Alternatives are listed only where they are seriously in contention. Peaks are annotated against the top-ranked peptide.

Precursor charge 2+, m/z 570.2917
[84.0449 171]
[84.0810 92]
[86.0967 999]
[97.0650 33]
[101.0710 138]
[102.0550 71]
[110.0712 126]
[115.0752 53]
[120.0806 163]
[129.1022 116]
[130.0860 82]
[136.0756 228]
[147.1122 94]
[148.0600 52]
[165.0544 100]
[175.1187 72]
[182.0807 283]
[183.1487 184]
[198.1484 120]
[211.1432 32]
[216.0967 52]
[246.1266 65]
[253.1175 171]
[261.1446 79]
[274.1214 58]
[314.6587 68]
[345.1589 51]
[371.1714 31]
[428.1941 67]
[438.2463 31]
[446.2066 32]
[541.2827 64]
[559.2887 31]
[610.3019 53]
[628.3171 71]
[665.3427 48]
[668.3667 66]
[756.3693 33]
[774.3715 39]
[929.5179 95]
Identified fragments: 182.0807 -> y1 +Y, 253.1175 -> y2 +A, 274.1214 -> b2 +C(cam)L, 345.1589 -> b3 +A, 446.2066 -> b4 +T, 559.2887 -> b5 +L, 428.1941 -> b4-H2O, 541.2827 -> b5-H2O, 628.3171 -> b6-H2O, 756.3693 -> b7-H2O, 246.1266 -> a2, 216.0967 -> internal-SQ, 84.0449 -> Imm-Q-NH3, 86.0967 -> Imm-L/I, 101.0710 -> Imm-Q, 136.0756 -> Imm-Y
Top hit: C(cam)LATLSQIAY
Conf.: very strong, 99%
Modified residues: carbamidomethylation on C1 | Molecular formula: C50H82N12O16S | Calculated monoisotopic mass: 1138.5692 Da | Error: -0.3 ppm | Intensity explained: 57% | Bonds covered: 6 of 9 | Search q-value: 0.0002 | Source protein: Caldesmon 1 (Cald1, D3Z6I7) | Observed mass: 1138.569 Da | Cleavage: one end was not made by the enzyme

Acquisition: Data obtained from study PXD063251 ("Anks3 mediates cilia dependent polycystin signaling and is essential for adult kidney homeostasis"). organism=Mus musculus. Sample conditions: strain: Pkd1 flox/flox; Pax8rtTA; TetOCre; material: primary kidney cell culture; extract: anti-Anks3 immunoprecipitate, 75 kDa gel band. enzyme=trypsin. Mass spectrometer used: Q Exactive Plus.